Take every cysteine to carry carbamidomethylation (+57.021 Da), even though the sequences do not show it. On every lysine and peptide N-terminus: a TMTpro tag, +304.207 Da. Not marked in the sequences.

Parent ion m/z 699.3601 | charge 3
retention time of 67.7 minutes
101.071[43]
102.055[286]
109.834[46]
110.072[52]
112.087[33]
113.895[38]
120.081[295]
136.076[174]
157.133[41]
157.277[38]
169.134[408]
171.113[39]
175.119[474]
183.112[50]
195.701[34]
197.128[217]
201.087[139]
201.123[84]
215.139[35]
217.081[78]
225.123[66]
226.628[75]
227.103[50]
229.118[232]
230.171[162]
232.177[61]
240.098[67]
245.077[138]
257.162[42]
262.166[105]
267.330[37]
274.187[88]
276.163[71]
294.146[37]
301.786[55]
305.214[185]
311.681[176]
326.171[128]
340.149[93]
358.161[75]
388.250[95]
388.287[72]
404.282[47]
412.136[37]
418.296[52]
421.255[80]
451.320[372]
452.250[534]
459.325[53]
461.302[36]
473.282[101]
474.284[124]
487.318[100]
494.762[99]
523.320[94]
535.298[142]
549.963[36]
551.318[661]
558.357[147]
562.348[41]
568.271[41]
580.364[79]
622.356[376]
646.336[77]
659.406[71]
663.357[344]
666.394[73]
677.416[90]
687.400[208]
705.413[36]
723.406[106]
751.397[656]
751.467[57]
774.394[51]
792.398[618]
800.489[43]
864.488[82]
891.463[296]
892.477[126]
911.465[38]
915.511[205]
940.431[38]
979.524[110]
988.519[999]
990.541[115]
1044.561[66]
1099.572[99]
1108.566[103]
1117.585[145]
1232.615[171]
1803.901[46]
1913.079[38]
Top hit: M[Oxidation]VAELDEPVEQNFVR [almost certain]
Elemental formula: C85[13C]7H147N21[15N]2O30S
Calculated monoisotopic mass: 2095.0580 Da
Precursor mass error: +0.2 ppm
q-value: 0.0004
Neutral mass: 2095.058 Da
Stretches of unproven order: D6-E7
Annotation:
- imm Q, 101.071
- imm E, 102.055
- imm R-17, 112.087
- imm F, 120.081
- internal PV-28, 169.134
- internal VA, 171.113
- y1, 175.119
- internal PV, 197.128
- internal AE, 201.087
- internal LD-28, 201.123
- internal DE-28, 217.081
- internal EP, 227.103
- internal LD, 229.118
- internal DE, 245.077
- y2-17, 257.162
- y2, 274.187
- whole tag, 305.214
- internal EPV, 326.171
- internal ELD-18, 340.149
- internal ELD, 358.161
- y3, 421.255
- b1, 452.250
- b2-64, 487.318
- y8(2+), 494.762
- a2, 523.320
- y4, 535.298
- b2, 551.318
- b3-64, 558.357
- internal PVEQN, 568.271
- b3, 622.356
- y5-17, 646.336
- y5, 663.357
- b4-64, 687.400
- a4, 723.406
- b4, 751.397
- y6-18, 774.394
- y6, 792.398
- b5-64, 800.489
- b5, 864.488
- y7, 891.463
- b6-64, 915.511
- y8, 988.519
- b7, 1108.566

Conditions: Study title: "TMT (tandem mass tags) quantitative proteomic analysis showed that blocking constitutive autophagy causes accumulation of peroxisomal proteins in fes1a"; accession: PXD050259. The sample was sourced from Arabidopsis thaliana. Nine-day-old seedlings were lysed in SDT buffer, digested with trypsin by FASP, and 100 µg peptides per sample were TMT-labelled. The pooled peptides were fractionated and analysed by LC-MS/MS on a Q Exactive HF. Experimental condition: material: seedlings; medium: MS solid medium. Digestion: trypsin. Spectra were recorded on Q Exactive HF using HCD fragmentation.